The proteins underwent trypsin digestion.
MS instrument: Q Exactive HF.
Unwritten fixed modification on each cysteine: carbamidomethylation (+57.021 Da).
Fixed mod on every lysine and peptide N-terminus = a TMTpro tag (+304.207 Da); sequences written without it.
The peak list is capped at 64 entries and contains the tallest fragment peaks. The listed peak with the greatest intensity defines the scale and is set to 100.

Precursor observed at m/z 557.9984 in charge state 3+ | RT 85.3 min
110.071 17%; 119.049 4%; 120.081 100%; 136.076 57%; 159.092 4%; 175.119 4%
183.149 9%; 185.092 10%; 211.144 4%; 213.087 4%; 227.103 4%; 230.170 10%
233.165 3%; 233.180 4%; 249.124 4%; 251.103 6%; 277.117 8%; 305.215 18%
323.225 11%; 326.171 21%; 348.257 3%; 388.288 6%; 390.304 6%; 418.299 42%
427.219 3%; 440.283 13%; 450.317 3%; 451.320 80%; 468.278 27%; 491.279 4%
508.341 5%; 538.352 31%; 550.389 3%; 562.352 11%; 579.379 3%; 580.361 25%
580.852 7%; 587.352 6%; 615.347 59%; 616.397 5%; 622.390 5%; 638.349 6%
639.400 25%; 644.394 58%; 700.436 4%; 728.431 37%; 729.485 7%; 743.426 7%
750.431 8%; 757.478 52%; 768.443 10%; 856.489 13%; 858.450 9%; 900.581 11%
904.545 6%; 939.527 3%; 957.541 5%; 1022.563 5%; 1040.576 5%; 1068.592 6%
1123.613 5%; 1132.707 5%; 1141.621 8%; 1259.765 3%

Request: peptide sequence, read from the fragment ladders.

In neutral form, the 3+ precursor at m/z 557.9984 has a mass of 1670.973 Da.

The y series is read from the C-terminus and starts from water plus a proton (19.018):
y1 451.320: +432.302 = K(+304.21)
y2 538.352: +87.032 = S
y3 639.400: +101.048 = T
y4 768.443: +129.043 = E
Last y -> MH+ (whole peptide): 903.54 = an unread stretch

Here is the b series, read from the N-terminus and starting from a proton (1.007):
b1 418.299: +417.292 = L/I with the terminal +304.21
b3 644.394: +226.095 = possibly E + P
b4 757.478: +113.084 = L/I
b5 904.545: +147.067 = F

From these steps alone: L[226.095]LFETSK. L is written for L/I.

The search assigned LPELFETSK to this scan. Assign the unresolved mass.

PE accounts for the 226.095 gap (calc. 226.095).
Its calculated mass is 1670.974 Da, and the precursor gives 1670.973.

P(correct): 99%
Assignments: 120.081 [immonium F], 227.103 [internal PE], 249.124 [internal FE-CO], 277.117 [internal FE], 305.215 [cleaved tag], 390.304 [a1], 418.299 [b1], 451.320 [y1], 538.352 [y2], 616.397 [a3], 639.400 [y3], 644.394 [b3], 729.485 [a4], 750.431 [y4-H2O], 757.478 [b4], 768.443 [y4], 904.545 [b5]